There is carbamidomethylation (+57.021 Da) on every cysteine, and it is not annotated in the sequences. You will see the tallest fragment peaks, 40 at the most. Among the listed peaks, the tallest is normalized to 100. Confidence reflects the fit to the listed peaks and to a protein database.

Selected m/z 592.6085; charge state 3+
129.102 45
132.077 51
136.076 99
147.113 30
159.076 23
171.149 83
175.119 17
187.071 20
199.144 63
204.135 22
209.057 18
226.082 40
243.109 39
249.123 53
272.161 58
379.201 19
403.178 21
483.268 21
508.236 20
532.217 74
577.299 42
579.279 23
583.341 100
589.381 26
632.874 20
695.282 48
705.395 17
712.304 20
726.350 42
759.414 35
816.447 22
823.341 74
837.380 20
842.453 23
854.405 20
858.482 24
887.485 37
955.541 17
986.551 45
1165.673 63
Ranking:
#1 RMDEYQVQFAEMTK (99%)
Modified residues: none | Calculated monoisotopic mass: 1774.8018 Da | Explained intensity: 33% | Bond coverage: 9 of 13 | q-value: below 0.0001 | Protein: Tetratricopeptide repeat protein (MXAN_4208, Q1D4P0) | Position in protein: 232-245 | Organism: Myxococcus xanthus | Measured neutral mass: 1774.804 Da | Residues the ladder does not order: R1-D3, A10-E11, M12-T13
Fragment ions: 129.10 (y1-H2O), 136.08 (immonium Y), 147.11 (y1), 379.20 (y3), 403.18 (b3), 532.22 (b4), 579.28 (y5), 695.28 (b5), 726.35 (y6), 823.34 (b6), 837.38 (y7-NH3), 854.41 (y7)
Further peaks fit a co-eluting peptide: NQSALVPILHKPFEGK, charge 3, m/z 593.34; its peaks: 204.14 (y2), 243.11 (b2), 577.30 (y5), 705.40 (y6), 842.45 (y7), 955.54 (y8), 1165.67 (y10)

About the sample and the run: The sample was obtained from Myxococcus xanthus DK 1622. Sample conditions: strain: DK1622 derivative. The digesting enzyme was trypsin. Instrument | Q Exactive.